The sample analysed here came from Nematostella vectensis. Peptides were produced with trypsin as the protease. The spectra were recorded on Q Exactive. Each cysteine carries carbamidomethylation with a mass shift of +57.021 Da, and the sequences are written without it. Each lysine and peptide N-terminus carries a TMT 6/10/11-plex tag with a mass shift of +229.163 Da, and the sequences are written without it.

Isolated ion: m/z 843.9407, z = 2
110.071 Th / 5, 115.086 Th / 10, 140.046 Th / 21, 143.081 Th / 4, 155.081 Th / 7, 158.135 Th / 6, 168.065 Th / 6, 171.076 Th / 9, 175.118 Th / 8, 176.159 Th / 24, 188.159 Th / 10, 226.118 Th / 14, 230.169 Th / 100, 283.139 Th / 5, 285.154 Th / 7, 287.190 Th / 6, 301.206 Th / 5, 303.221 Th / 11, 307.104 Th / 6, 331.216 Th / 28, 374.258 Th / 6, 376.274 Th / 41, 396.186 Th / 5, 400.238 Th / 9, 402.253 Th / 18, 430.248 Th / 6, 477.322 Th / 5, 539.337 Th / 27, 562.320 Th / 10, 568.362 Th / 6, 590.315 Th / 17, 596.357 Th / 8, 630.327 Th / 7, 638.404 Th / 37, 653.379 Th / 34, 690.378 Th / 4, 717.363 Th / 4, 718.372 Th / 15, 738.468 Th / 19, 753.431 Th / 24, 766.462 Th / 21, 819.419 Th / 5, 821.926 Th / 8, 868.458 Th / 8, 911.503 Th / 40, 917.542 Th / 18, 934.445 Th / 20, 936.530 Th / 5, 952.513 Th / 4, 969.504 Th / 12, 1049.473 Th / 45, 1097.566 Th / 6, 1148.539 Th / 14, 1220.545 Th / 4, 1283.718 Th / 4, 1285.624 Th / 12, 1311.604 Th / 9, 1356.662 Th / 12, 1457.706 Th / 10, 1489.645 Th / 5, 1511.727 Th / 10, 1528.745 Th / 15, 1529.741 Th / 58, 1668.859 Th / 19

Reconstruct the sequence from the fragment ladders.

Converting the precursor at m/z 843.9407 (2+) to neutral mass gives 1685.867 Da.

For the y series, read from the C-terminus and start from water plus a proton (19.018):
y1 376.274: +357.256 = K(+229.16)
y2 539.337: +163.063 = Y
y3 638.404: +99.067 = V
y4 753.431: +115.027 = D
y5 868.458: +115.027 = D
y6 969.504: +101.046 = T
y7 1097.566: +128.062 = Q
y9 1285.624: +188.058 = a gap that could be G + M
y10 1356.662: +71.038 = A
Mass difference, last y ion to MH+: 330.21 = T with the terminal +229.16

b series read N-terminus first; origin at a proton (1.007):
b1 331.216: +330.209 = T with the terminal +229.16
b2 402.253: +71.037 = A
b4 590.315: +188.062 = a gap that could be G + M, or S + T
b5 718.372: +128.057 = Q
b6 819.419: +101.047 = T
b7 934.445: +115.026 = D
b8 1049.473: +115.028 = D
b9 1148.539: +99.066 = V
b10 1311.604: +163.065 = Y
Gap between the last b ion and the whole peptide (MH+, less water): 357.26 = K(+229.16)

That gives TA<gap 188.062>QTDDVYK; these steps do not settle the rest.

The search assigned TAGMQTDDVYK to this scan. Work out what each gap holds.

188.062 Da is GM, whose residues add up to 188.062.
Peptide mass: 1685.870 Da (calculated).

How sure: 0.99
Peak labels:
376.27: y1
539.34: y2
638.40: y3
753.43: y4
868.46: y5
969.50: y6
1097.57: y7
1285.62: y9
1356.66: y10
331.22: b1
402.25: b2
590.32: b4
718.37: b5
819.42: b6
934.45: b7
1049.47: b8
1148.54: b9
1311.60: b10
303.22: a1
374.26: a2
562.32: a4
690.38: a5
230.17: whole tag